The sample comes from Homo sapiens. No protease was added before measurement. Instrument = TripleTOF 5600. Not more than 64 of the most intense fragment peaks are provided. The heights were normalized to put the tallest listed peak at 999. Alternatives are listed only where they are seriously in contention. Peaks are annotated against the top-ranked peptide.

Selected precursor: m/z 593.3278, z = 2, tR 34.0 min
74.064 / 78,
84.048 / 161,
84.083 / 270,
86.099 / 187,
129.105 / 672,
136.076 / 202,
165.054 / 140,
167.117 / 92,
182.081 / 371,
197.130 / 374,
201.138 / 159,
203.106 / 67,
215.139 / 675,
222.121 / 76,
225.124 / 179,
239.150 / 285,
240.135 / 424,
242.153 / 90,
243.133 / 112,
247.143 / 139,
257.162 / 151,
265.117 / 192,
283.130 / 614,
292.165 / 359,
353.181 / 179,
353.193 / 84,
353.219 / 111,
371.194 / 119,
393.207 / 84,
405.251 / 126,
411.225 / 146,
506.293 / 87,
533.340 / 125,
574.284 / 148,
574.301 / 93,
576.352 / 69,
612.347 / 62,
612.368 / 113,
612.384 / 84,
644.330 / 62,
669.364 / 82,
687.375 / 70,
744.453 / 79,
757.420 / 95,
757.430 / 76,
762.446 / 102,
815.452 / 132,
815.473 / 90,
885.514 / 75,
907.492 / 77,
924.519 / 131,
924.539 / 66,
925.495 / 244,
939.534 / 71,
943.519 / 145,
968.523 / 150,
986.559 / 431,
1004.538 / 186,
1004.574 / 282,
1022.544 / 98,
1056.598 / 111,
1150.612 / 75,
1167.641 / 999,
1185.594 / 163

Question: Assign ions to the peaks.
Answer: a2 215.139 | y2 283.130 | b8-H2O 986.559 | y1 182.081 | b8 1004.574 | imm Y 136.076 | y2-H2O 265.117 | imm L/I 86.099 | b3-H2O 353.181 | b2-H2O 225.124 | y4 574.284 | y3 411.225 | y7 943.519 | int KIY 405.251 | int KIYK 533.340 | b3 371.194 | b5 612.368 | b2 243.133 | y8 1056.598 | b6-H2O 757.420 | y6 815.473 | int IYKT 506.293 | y3-H2O 393.207 | y5-H2O 669.364 | b7-H2O 885.514 | y5 687.375

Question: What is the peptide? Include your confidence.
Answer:
1) ELQKIYKTY - 99%

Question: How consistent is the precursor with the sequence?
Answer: We calculate m/z 593.3293, so the error is -2.6 ppm.

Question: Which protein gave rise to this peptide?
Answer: Sorting nexin-14 (SNX14, Q9Y5W7), residues 392 to 400.

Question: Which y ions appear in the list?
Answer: y1, y2, y3, y4, y5, y6, y7 and y8.